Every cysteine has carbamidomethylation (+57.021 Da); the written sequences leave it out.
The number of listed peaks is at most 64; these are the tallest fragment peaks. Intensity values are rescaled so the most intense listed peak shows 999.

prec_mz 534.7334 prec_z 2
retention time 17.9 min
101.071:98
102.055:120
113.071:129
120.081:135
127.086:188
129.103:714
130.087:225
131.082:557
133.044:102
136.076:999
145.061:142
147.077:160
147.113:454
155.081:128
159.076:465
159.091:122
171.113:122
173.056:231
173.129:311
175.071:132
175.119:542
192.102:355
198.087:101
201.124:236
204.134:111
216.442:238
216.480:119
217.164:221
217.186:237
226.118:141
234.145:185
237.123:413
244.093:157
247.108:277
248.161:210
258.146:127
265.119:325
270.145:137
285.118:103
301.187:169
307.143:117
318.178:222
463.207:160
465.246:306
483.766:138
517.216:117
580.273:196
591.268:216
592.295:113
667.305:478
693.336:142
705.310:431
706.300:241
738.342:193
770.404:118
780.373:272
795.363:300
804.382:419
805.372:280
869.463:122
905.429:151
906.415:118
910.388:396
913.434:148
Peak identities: [(147.113, "y1"), (318.178, "y3"), (465.246, "y4"), (580.273, "y5"), (667.305, "y6"), (738.342, "y7"), (795.363, "y8"), (910.388, "y9"), (159.076, "b2"), (129.103, "y1-18"), (130.087, "y1-17"), (131.082, "a2"), (244.093, "int(N[Deamidated]GA)"), (120.081, "imm F")]
Interpretation: ASN[Deamidated]GASDFGNK
Confidence: confident
Also possible: -
Calculated mass: 1067.4520 Da
Share of listed intensity explained: 31%
Bonds covered: 8 of 10
Precursor neutral mass: 1067.452 Da
Residues whose order the peaks leave open: A1-S2, G9-N10

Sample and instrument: Protein cleavage by trypsin. Frag. method: HCD.